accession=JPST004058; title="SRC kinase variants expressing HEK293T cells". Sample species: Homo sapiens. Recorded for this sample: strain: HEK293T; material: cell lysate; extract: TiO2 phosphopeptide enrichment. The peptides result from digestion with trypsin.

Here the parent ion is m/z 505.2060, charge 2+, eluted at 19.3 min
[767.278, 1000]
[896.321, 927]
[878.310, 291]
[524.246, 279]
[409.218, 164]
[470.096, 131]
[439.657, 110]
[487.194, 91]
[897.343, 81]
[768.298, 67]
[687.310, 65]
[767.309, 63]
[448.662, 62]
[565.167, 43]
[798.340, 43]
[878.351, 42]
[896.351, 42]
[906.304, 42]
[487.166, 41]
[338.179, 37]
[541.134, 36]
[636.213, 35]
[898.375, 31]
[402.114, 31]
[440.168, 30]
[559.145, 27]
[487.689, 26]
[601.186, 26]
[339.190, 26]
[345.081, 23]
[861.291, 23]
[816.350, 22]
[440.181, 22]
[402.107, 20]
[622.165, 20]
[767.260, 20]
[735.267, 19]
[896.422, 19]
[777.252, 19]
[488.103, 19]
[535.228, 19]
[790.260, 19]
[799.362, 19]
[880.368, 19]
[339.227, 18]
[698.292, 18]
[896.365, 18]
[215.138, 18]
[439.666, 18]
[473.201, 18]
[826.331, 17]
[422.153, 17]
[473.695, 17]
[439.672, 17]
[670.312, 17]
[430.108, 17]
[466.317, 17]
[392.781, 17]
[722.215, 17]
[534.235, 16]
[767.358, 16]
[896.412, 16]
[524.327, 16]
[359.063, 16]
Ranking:
1. LEY(+79.97)DAYR, 65%
2. IEY(+79.97)DAYR, 35%
I/L variants: identical fragment masses.
Fragment assignments for the leading candidate: 338.179 (y2), 409.218 (y3), 524.246 (y4), 767.278 (y5), 896.321 (y6), 448.662 (y6(2+)), 601.186 (b4), 878.310 (y6-H2O), 439.657 (y6-H2O(2+)), 215.138 (a2), 359.063 (int. Y(+79.97)D), 470.096 (int. EY(+79.97)D-H2O), 488.103 (int. EY(+79.97)D), 559.145 (int. EY(+79.97)DA)